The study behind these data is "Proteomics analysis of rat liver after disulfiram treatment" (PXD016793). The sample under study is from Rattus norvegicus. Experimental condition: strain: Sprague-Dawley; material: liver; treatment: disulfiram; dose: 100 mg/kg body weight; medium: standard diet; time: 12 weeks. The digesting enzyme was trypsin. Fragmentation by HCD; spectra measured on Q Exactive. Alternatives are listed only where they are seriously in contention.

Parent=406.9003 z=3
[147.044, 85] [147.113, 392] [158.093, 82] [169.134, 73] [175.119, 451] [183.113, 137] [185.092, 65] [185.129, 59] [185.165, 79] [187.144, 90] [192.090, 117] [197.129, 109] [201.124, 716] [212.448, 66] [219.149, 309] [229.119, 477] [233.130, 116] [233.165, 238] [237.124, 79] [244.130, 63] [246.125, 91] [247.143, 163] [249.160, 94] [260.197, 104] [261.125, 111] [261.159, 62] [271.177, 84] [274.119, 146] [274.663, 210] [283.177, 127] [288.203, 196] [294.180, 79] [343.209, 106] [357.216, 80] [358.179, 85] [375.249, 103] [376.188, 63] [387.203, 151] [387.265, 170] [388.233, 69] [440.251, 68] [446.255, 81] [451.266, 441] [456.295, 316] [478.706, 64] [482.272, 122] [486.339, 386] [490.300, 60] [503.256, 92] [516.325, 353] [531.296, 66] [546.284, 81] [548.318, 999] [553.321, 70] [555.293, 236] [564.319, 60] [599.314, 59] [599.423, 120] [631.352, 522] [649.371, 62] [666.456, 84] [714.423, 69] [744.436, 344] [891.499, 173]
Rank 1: VEVFLDGGVRK
Reliability: very high
Modified residues: none | Molecular formula: C55H91N15O16 | Mass error: +1.8 ppm | Explained intensity: 29% | Taxon: Rattus norvegicus | Precursor neutral mass: 1217.679 Da | Order taken from the database: V1-E2, G7-R10
Fragment ions: 147.11: y1, 201.12: a2, 229.12: b2, 358.18: internal EVF-H2O, 376.19: internal EVF, 446.26: y8^2, 516.33: y5, 631.35: y6, 744.44: y7, 891.50: y8